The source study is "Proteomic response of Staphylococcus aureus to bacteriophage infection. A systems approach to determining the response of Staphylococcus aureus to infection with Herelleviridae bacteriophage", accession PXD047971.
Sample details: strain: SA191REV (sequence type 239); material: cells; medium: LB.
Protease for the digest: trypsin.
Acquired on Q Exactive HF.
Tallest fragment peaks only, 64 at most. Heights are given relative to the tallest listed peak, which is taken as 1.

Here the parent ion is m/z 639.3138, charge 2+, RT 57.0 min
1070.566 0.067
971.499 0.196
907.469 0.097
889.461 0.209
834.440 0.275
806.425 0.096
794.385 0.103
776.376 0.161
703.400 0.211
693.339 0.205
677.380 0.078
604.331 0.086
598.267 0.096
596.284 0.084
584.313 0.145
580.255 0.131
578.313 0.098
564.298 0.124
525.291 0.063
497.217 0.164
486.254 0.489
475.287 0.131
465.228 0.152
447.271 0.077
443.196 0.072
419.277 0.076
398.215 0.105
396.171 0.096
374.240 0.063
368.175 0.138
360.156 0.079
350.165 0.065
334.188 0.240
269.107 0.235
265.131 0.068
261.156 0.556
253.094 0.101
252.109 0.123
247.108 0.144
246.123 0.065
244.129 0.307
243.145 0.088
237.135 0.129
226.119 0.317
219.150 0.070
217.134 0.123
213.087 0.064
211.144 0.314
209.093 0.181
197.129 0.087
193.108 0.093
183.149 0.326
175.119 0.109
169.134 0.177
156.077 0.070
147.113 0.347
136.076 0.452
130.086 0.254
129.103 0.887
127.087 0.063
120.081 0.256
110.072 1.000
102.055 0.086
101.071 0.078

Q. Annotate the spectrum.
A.
147.113 → y1 +K
261.156 → y2 +N
398.215 → y3 +H
360.156 → b3 +PFD
497.217 → b4 +H
596.284 → b5 +V
129.103 → y1-H2O
130.086 → y1-NH3
243.145 → y2-H2O
244.129 → y2-NH3
217.134 → a2
110.072 → imm(H)
120.081 → imm(F)

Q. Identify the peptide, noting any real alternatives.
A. PFDHVFHHNK (99%)

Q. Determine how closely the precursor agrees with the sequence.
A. Theoretical m/z 639.3123; mass error +2.3 ppm.